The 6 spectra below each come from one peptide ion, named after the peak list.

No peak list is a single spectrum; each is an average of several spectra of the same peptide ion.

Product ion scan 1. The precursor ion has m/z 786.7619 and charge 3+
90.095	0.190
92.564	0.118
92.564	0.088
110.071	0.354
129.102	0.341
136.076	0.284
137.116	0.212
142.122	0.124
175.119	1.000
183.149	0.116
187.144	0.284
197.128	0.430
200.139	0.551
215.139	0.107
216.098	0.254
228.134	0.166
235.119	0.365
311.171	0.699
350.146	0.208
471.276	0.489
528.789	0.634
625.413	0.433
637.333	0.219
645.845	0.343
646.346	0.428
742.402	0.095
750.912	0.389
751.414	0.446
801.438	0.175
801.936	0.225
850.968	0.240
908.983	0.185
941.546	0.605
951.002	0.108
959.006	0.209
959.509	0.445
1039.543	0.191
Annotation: 175.119: y1 +R, 625.413: y5, 941.546: y8 +GCR, 471.276: y8++, 528.789: y9++ +N(+0.98), 645.845: y11++ +PH, 750.912: y13++ +PI, 801.438: y14++ +T, 850.968: y15++ +V, 959.006: y17++ +TD, 215.139: b2 +IT, 1039.543: y9-NH3, 637.333: y11-NH3++, 742.402: y13-NH3++, 197.128: b2-H2O, 311.171: b3-H2O, 187.144: a2, 200.139: int(NI-CO), 216.098: int(TN), 228.134: int(NI), 235.119: int(PH), 350.146: int(PHN(+0.98)), 110.071: imm H, 646.346: y11++ isotope, 751.414: y13++ isotope, 801.936: y14++ isotope, 959.509: y17++ isotope
Peptide matches: {"ITNITDVTPIPHN(+0.98)GCRPPKKR": 0.99}
Mods: deamidation on N13; Source protein: Small ribosomal subunit protein uS11 (rpsK, P0A7R9); Residues: 107-127

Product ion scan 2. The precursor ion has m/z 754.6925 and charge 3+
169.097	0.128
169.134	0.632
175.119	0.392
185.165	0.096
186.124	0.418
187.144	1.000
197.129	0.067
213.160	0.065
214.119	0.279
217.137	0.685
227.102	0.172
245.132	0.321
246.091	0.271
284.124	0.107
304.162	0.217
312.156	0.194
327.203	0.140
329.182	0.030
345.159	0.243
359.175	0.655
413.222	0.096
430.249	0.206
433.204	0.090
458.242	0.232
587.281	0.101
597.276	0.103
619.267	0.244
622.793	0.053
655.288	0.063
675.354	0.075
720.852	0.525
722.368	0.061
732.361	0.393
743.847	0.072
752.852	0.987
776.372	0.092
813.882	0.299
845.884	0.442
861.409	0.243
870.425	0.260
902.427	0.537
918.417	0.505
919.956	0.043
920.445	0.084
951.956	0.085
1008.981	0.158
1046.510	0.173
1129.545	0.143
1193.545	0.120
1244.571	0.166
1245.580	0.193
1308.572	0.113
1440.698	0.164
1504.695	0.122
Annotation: 175.119: y1 +R, 304.162: y2 +E, 433.204: y3 +E, 619.267: y5 +GE, 732.361: y6 +I, 918.417: y8 +GE, 1046.510: y9 +K, 1193.545: y10 +M(+15.99), 597.276: y10++, 1308.572: y11 +D, 1504.695: y13 +PV, 752.852: y13++, 845.884: y15++ +GE, 902.427: y16++ +L, 951.956: y17++ +V, 245.132: b2 +IM, 1129.545: y10-CH4SO, 1244.571: y11-CH4SO, 1440.698: y13-CH4SO, 720.852: y13-CH4SO++, 743.847: y13-H2O++, 813.882: y15-CH4SO++, 870.425: y16-CH4SO++, 919.956: y17-CH4SO++, 217.137: a2, 169.134: int(PV-CO), 185.165: int(VL-CO), 186.124: int(KG), 197.129: int(PV), 213.160: int(VL), 227.102: int(EP), 284.124: int(GEP), 312.156: int(PVD), 587.281: int(PVDM(+15.99)K), 920.445: y17-CH4SO++ isotope, 1245.580: y11-CH4SO isotope
Peptide matches: {"IMN(+0.98)VLGEPVDM(+15.99)KGEIGEEER": 0.99}
Mods: deamidation on N3 and oxidation on M11; Source protein: ATP synthase subunit beta (atpD, P0ABB4); Residues: 88-107

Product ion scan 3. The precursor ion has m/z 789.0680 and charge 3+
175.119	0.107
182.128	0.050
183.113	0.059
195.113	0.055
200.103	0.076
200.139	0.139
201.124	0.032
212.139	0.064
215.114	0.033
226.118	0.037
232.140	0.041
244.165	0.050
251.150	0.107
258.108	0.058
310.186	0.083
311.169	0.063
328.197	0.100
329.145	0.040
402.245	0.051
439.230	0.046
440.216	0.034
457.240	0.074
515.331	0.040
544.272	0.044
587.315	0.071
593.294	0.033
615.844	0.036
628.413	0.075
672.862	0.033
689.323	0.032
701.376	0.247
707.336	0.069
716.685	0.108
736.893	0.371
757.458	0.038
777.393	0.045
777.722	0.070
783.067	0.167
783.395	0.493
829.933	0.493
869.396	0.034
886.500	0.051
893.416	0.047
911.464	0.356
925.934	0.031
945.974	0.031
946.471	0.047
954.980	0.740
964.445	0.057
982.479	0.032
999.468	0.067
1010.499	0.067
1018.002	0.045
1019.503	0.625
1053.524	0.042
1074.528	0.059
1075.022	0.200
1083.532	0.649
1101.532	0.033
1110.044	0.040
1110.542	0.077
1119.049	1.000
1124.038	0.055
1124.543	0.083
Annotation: 175.119: y1 +R, 232.140: y2 +G, 402.245: y4 +AV, 515.331: y5 +L, 628.413: y6 +L, 757.458: y7 +E, 886.500: y8 +E, 615.844: y11++ +STR, 672.862: y12++ +N, 701.376: y13++ +G, 736.893: y14++ +A, 829.933: y15++ +W, 911.464: y16++ +Y, 954.980: y17++ +S, 1019.503: y18++ +E, 1083.532: y19++ +Q, 1119.049: y20++ +A, 200.139: b2 +KA, 328.197: b3 +Q, 457.240: b4 +E, 544.272: b5 +S, 707.336: b6 +Y, 893.416: b7 +W, 964.445: b8 +A, 869.396: b15++, 925.934: b16++ +L, 982.479: b17++ +L, 1018.002: b18++ +A, 215.114: y2-NH3, 945.974: y17-H2O++, 1010.499: y18-H2O++, 1074.528: y19-H2O++, 1075.022: y19-NH3++, 1110.044: y20-H2O++, 1110.542: y20-NH3++, 182.128: b2-H2O, 183.113: b2-NH3, 310.186: b3-H2O, 311.169: b3-NH3, 439.230: b4-H2O, 440.216: b4-NH3, 689.323: b6-H2O, 783.067: precursor-H2O+++, 783.395: precursor-NH3+++, 200.103: int(AQ), 258.108: int(QE), 329.145: int(AQE), 946.471: y17-H2O++ isotope
Peptide matches: {"KAQESYWAGNSTREELLAVGR": 0.99}
Mods: none; Source protein: 5-methyltetrahydropteroyltriglutamate--homocysteine methyltransferase (metE, P25665); Residues: 21-41

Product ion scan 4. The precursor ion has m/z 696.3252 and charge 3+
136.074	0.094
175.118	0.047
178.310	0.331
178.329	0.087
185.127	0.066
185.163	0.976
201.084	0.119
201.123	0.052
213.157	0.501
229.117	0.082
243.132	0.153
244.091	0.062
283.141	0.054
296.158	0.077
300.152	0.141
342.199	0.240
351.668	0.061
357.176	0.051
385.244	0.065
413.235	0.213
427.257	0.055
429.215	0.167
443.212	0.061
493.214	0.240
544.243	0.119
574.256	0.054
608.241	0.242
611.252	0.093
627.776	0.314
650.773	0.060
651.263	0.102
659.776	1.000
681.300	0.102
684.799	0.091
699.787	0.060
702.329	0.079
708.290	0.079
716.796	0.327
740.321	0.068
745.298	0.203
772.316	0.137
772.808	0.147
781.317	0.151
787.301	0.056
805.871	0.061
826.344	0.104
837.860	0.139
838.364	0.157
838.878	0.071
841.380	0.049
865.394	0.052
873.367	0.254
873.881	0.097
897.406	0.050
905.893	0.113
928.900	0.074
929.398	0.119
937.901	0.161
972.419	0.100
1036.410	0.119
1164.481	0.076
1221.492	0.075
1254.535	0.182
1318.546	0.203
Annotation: 175.118: y1 +R, 493.214: y4 +GM(+15.99)N, 608.241: y5 +N(+0.98), 745.298: y6 +H, 1036.410: y8 +YQ, 1164.481: y10 +GA, 1221.492: y11 +G, 611.252: y11++, 1318.546: y12 +P, 659.776: y12++, 716.796: y13++ +N, 781.317: y14++ +E, 837.860: y15++ +L, 937.901: y17++ +EA, 213.157: b2 +IV, 342.199: b3 +E, 413.235: b4 +A, 429.215: y4-CH4SO, 544.243: y5-CH4SO, 681.300: y6-CH4SO, 972.419: y8-CH4SO, 1254.535: y12-CH4SO, 627.776: y12-CH4SO++, 651.263: y12-NH3++, 684.799: y13-CH4SO++, 708.290: y13-NH3++, 772.316: y14-H2O++, 772.808: y14-NH3++, 805.871: y15-CH4SO++, 905.893: y17-CH4SO++, 928.900: y17-H2O++, 185.163: a2, 385.244: a4, 185.127: int(AL), 201.084: int(EA), 201.123: int(VE-CO), 229.117: int(VE), 243.132: int(LE), 244.091: int(EN), 283.141: int(PGGA), 300.152: int(VEA), 357.176: int(LEN), 443.212: int(EALE), 574.256: int(PGGAYQ), 136.074: imm Y, 838.364: y15++ isotope, 838.878: y15++ 2nd isotope, 929.398: y17-H2O++ isotope
Peptide matches: {"IVEALENPGGAYQHN(+0.98)GM(+15.99)NR": 0.98}
Mods: deamidation on N15 and oxidation on M17; Source protein: Biotin sulfoxide reductase (bisC, P20099); Residues: 398-416

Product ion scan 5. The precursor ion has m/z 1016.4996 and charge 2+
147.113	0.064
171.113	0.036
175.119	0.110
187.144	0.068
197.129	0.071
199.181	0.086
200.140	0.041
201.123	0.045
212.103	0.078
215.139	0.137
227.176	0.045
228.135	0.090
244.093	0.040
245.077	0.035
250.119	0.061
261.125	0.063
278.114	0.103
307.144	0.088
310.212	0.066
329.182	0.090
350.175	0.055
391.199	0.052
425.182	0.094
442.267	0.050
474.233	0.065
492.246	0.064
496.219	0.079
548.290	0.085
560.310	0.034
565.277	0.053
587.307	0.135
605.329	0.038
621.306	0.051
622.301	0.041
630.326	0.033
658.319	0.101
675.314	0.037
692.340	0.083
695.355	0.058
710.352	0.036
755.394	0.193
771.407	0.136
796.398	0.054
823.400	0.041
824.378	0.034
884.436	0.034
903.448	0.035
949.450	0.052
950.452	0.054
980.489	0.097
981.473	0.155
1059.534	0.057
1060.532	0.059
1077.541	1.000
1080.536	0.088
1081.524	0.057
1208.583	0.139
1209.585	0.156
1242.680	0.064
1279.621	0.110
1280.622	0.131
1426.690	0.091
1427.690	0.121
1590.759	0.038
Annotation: 147.113: y1 +K, 307.144: y2 +C(+57.02), 548.290: y5 +GAI, 695.355: y6 +F, 796.398: y7 +T, 980.489: y9 +PS, 1077.541: y10 +P, 1208.583: y11 +M, 1279.621: y12 +A, 1426.690: y13 +F, 215.139: b2 +IT, 474.233: y4-NH3, 1059.534: y10-H2O, 197.129: b2-H2O, 310.212: b3-H2O, 187.144: a2, 1060.532: y10-H2O isotope, 1209.585: y11 isotope, 1280.622: y12 isotope, 1427.690: y13 isotope
Peptide matches: {"ITIN(+0.98)YFAMPPSTFGAIC(+57.02)K": 0.99}
Mods: deamidation on N4 and carbamidomethylation on C17; Source protein: Glucose-6-phosphate 1-dehydrogenase (zwf, P0AC53); Residues: 112-129

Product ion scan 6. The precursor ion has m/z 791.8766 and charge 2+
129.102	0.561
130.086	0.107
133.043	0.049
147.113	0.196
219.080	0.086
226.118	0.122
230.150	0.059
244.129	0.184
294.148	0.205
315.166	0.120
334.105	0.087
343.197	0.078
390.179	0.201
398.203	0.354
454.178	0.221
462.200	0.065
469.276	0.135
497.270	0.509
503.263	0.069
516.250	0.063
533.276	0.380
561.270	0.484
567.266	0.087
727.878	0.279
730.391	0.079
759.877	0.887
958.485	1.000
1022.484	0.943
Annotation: 147.113: y1 +K, 294.148: y2 +M(+15.99), 454.178: y3 +C(+57.02), 567.266: y4 +L, 1022.484: y9, 244.129: b2 +KD, 315.166: b3 +A, 462.200: b4 +M(+15.99), 561.270: b5 +V, 129.102: y1-H2O, 130.086: y1-NH3, 230.150: y2-CH4SO, 390.179: y3-CH4SO, 503.263: y4-CH4SO, 730.391: y7-CH4SO, 958.485: y9-CH4SO, 226.118: b2-H2O, 398.203: b4-CH4SO, 497.270: b5-CH4SO, 533.276: a5, 759.877: precursor-CH4SO++, 334.105: int(DAM(+15.99)), 133.043: imm C(cam)
Peptide matches: {"KDAM(+15.99)VPMGGLLC(+57.02)M(+15.99)K": 0.99}
Mods: oxidation on M4, carbamidomethylation on C12 and oxidation on M13; Source protein: Tryptophanase (tnaA, P0A853); Residues: 270-283

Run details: The specimen is from Escherichia coli. Frag. method: HCD.